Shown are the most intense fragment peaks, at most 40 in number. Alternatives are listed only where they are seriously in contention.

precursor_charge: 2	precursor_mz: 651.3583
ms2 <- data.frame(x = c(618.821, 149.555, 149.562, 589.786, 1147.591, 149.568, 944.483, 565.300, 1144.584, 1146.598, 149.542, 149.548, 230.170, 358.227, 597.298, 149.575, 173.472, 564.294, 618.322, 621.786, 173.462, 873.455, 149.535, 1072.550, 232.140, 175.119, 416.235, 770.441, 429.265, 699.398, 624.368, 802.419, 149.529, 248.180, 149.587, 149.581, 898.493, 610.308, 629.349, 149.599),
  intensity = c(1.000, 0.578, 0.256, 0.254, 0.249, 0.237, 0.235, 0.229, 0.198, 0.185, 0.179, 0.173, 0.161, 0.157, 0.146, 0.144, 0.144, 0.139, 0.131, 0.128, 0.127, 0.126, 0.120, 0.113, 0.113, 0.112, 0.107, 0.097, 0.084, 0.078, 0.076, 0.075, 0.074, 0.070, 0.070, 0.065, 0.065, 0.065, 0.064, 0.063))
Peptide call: [TMT6plex]-QAAGAAAQQTR, 99%
Modifications: a TMT 6/10/11-plex tag on the N-terminus
Elemental formula: C50[13C]4H93N18[15N]O18
Calculated mass: 1300.7051 Da
Bond coverage: 7 of 10
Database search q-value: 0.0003
Organism: Chaetomium thermophilum
Neutral mass: 1300.702 Da
Interpreted peaks:
* 175.119 = y1
* 230.170 = whole tag
* 358.227 = b1
* 429.265 = b2
* 699.398 = b6
* 770.441 = b7
* 802.419 = y8
* 873.455 = y9
* 898.493 = b8
* 944.483 = y10

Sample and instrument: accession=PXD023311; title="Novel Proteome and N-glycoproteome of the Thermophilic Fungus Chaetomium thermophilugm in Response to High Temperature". Organism: Thermochaetoides thermophila. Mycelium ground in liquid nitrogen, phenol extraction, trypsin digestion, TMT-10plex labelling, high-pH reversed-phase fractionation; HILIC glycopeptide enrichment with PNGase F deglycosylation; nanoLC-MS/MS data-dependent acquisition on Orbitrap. The sample: strain: CGMCC 3.17990; material: mycelium; medium: CCM medium; time: 3 days growth; temperature: 30, 50 and 55 °C mixed in one TMT set; fraction: 1. Protease: trypsin. Instrument and fragmentation method: Q Exactive Plus, HCD.